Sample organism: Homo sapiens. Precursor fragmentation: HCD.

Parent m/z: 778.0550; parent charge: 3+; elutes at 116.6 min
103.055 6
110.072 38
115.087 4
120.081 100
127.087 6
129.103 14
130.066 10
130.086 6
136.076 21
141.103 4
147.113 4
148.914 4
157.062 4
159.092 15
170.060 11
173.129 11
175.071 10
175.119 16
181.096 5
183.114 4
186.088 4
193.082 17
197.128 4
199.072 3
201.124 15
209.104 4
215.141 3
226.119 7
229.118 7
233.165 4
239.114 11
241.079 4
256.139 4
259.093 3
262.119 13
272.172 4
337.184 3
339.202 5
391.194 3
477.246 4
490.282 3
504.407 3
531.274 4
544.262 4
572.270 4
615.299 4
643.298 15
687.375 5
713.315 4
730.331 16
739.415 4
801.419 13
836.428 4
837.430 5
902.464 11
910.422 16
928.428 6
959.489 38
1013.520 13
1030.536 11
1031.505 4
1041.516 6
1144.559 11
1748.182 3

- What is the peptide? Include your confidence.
  WFTHASPTLFNAGTNRPQLSS
Est. probability: 0.99

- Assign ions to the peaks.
  110.072 imm. H
120.081 imm. F
159.092 imm. W
173.129 LS-CO internal
175.071 y2-H2O
183.114 LS-H2O internal
186.088 NA internal
193.082 y2
201.124 LS internal
209.104 HA internal
226.119 PQ internal
239.114 TH internal
262.119 FN internal
339.202 PQL internal
531.274 y5
615.299 a5
643.298 b5
687.375 y6
730.331 b6
801.419 y7
836.428 y16-H2O++
902.464 y8
910.422 b8-H2O
928.428 b8
959.489 y9
1013.520 a9
1030.536 y10
1041.516 b9
1144.559 y11